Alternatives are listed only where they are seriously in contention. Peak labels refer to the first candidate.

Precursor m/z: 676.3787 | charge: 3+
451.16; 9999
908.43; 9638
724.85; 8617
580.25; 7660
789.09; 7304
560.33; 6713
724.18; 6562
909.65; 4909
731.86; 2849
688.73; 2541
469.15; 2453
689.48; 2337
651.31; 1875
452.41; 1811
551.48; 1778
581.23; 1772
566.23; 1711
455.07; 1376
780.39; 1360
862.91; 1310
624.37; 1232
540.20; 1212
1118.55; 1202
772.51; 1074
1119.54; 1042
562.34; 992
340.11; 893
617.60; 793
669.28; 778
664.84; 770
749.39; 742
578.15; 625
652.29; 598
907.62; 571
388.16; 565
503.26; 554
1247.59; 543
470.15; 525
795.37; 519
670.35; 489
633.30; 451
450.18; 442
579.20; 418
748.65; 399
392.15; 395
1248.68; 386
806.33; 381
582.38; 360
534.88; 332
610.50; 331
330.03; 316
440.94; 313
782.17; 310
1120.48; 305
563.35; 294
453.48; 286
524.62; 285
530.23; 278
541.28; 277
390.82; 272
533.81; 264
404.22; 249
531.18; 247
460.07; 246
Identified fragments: 451.16 is y1 +K(itraq8), 580.25 is y2 +E, 651.31 is y3 +A, 780.39 is y4 +E, 390.82 is y4++, 560.33 is y7++ +PIE, 404.22 is b1 +(itraq8)-V, 795.37 is b4 +FED, 908.43 is b5 +I, 1118.55 is b7 +PI, 1247.59 is b8 +E, 624.37 is b8++, 688.73 is b9++ +E, 724.85 is b10++ +A, 789.09 is b11++ +E, 562.34 is y2-H2O, 633.30 is y3-H2O, 581.23 is y2 M+1, 1248.68 is b8 M+1
Best match: (itraq8)-VFEDIPIEEAEK(itraq8), probability 99%
Modifications: an iTRAQ 8-plex tag on the N-terminus and an iTRAQ 8-plex tag on K12
Precursor mass error: +2.9 ppm
Intensity explained: 59%
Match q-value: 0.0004
Protein match: Hsp90 co-chaperone Cdc37 (CDC37, P06101)
Taxon: Saccharomyces cerevisiae
Order taken from the database: F2-D4, P6-I7

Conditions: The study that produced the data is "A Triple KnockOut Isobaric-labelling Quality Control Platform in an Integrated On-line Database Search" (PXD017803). The sample was taken from Saccharomyces cerevisiae. Proteins were subjected to digestion with trypsin. How were the ions fragmented? By CID. Fragment tolerance: 0.5 m/z.